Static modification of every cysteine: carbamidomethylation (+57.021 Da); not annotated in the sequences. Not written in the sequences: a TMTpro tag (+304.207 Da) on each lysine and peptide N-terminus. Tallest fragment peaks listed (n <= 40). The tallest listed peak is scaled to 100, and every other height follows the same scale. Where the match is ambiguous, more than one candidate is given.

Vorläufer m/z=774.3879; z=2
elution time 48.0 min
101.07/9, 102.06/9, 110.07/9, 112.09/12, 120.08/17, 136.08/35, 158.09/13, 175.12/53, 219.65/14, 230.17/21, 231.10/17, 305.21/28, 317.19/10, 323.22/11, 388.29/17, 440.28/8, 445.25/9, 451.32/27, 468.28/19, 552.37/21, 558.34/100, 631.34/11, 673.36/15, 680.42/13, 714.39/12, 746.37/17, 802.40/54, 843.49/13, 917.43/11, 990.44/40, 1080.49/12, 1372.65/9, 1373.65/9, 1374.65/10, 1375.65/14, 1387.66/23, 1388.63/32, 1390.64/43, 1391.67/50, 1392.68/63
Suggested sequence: YYDEDLQAAR
Posterior probability: 0.99
Competing matches: none in contention
Mods: only the fixed ones
Backbone bonds with an ion: 8 of 9
Neutral mass: 1546.761 Da
Order not fixed by the main ion series: none
Fragment assignments:
101.07/9 <immonium Q>, 102.06/9 <immonium E>, 110.07/9 <?>, 112.09/12 <immonium R-NH3>, 120.08/17 <?>, 136.08/35 <immonium Y>, 158.09/13 <y1-NH3>, 175.12/53 <y1>, 219.65/14 <?>, 230.17/21 <?>, 231.10/17 <?>, 305.21/28 <cleaved tag>, 317.19/10 <y3>, 323.22/11 <?>, 388.29/17 <?>, 440.28/8 <a1>, 445.25/9 <y4>, 451.32/27 <?>, 468.28/19 <b1>, 552.37/21 <?>, 558.34/100 <y5>, 631.34/11 <b2>, 673.36/15 <y6>, 680.42/13 <?>, 714.39/12 <?>, 746.37/17 <b3>, 802.40/54 <y7>, 843.49/13 <?>, 917.43/11 <y8>, 990.44/40 <b5>, 1080.49/12 <y9>, 1372.65/9 <?>, 1373.65/9 <b9>, 1374.65/10 <b9 iso1>, 1375.65/14 <b9 iso2>, 1387.66/23 <?>, 1388.63/32 <?>, 1390.64/43 <?>, 1391.67/50 <?>, 1392.68/63 <?>

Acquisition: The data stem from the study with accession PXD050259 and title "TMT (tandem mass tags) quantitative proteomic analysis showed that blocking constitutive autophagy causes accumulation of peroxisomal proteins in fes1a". Sample origin: Arabidopsis thaliana. Nine-day-old seedlings were lysed in SDT buffer, digested with trypsin by FASP, and 100 µg peptides per sample were TMT-labelled. The pooled peptides were fractionated and analysed by LC-MS/MS on a Q Exactive HF. The sample: material: seedlings; medium: MS solid medium. The peptides result from digestion with trypsin. The instrument was Q Exactive HF, and the fragmentation method was HCD.